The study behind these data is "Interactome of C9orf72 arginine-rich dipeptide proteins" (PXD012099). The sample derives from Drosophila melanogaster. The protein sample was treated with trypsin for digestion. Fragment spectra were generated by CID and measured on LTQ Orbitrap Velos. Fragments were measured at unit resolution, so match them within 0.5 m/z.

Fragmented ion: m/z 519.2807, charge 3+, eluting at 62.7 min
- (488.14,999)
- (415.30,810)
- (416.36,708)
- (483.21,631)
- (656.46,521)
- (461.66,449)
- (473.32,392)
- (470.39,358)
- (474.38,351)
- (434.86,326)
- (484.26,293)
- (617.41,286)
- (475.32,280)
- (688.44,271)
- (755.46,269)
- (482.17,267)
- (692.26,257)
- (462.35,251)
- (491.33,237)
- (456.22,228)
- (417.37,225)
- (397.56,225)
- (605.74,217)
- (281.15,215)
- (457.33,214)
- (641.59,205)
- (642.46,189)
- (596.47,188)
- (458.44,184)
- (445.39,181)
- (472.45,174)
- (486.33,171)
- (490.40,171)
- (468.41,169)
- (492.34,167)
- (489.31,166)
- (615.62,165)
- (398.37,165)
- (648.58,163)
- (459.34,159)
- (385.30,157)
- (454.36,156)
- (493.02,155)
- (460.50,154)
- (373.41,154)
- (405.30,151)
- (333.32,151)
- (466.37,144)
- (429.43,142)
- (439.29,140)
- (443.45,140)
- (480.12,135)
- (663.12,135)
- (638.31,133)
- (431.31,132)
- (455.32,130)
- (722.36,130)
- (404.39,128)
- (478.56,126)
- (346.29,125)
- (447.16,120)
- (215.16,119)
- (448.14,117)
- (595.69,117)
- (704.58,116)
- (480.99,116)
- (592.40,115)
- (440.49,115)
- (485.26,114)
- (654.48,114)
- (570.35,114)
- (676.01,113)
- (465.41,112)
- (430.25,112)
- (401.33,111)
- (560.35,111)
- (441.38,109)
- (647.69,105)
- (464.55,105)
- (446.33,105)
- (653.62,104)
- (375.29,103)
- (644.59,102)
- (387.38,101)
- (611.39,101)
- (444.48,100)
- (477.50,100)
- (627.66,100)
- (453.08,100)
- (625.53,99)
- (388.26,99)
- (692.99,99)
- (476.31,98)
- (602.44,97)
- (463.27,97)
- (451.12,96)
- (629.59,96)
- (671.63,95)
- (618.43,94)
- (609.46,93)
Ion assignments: y3 (346.29), b4 (385.30), y8++ (401.33), b8++ (434.86), b9++ (470.39), y6 (617.41), y6 M+1 (618.43), b13++ (641.59), y7 (688.44), b7 (755.46)
Ranking:
#1 IAAEE[Carbamidomethyl]ALLAEAAAQK | uncertain
#2 [Carbamidomethyl]-IAAEEALLAEAAAQK | outside chance
#3 IAAE[Carbamidomethyl]EALLAEAAAQK | outside chance
Localization is not certain.
Species: Drosophila melanogaster